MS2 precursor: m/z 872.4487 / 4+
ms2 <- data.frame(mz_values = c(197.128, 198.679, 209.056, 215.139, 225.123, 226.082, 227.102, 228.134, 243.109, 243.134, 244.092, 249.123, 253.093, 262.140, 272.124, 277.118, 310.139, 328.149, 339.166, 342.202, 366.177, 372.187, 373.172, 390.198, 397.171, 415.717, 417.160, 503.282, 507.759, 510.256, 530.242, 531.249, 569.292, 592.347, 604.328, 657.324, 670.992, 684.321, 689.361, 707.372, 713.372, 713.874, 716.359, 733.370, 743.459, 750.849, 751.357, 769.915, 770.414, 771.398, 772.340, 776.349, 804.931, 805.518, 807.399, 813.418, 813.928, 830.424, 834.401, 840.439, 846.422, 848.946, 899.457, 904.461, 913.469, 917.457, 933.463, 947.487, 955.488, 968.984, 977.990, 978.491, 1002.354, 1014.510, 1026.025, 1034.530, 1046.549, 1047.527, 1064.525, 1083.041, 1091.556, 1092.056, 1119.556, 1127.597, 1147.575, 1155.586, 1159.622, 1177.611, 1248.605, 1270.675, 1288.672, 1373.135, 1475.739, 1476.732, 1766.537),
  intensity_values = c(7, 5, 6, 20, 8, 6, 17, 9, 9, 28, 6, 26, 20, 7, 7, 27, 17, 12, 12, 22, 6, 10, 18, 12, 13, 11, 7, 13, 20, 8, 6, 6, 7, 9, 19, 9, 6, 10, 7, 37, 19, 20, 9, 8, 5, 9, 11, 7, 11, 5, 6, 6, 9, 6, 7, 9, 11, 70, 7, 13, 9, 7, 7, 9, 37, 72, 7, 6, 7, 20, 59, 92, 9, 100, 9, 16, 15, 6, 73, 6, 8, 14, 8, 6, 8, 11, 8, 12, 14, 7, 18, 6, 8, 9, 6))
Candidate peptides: {"ELVIHDPEILEHISAEEINQLFSPETIQDK": 0.99}
PTMs: none; Calculated monoisotopic mass: 3485.7566 Da; Mass error: +2.6 ppm; Explained intensity: 67%; Bond coverage: 24 of 29; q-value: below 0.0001; Species: Chlorobaculum tepidum
Peak identities: 215.139 a2 | 225.123 b2-H2O | 227.102 internal PE | 228.134 internal IN | 243.109 internal NQ | 243.134 b2 | 244.092 internal QD | 253.093 internal HD | 262.140 y2 | 310.139 internal PET-H2O | 328.149 internal PET | 342.202 b3 | 366.177 internal IHD | 372.187 y3-H2O | 373.172 y3-NH3 | 390.198 y3 | 415.717 y7++ | 417.160 internal SAEE | 503.282 y4 | 569.292 internal PETIQ | 592.347 b5 | 604.328 y5 | 684.321 internal PETIQD | 689.361 b6-H2O | 707.372 b6 | 713.372 b12++ | 713.874 b12++ isotope | 733.370 y6 | 769.915 b13++ | 770.414 b13++ isotope | 830.424 y7 | 848.946 b15++ | 899.457 y8-H2O | 904.461 b16-H2O++ | 913.469 b16++ | 917.457 y8 | 933.463 b8 | 968.984 b17-H2O++ | 977.990 b17++ | 978.491 b17++ isotope | 1034.530 b18++ | 1046.549 b9 | 1064.525 y9 | 1083.041 b19-NH3++ | 1091.556 b19++ | 1092.056 b19++ isotope | 1155.586 b20++ | 1159.622 b10 | 1177.611 y10 | 1270.675 b11-H2O | 1288.672 b11

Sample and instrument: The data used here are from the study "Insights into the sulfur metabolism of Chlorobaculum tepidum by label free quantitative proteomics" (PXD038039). Sample organism: Chlorobaculum tepidum TLS. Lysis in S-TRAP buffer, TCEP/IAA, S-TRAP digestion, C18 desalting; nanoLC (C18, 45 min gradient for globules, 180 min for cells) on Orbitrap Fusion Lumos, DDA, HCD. Recorded for this sample: material: whole cell lysate; time: 20 hours post incubation. Enzyme: trypsin. Acquired with HCD fragmentation.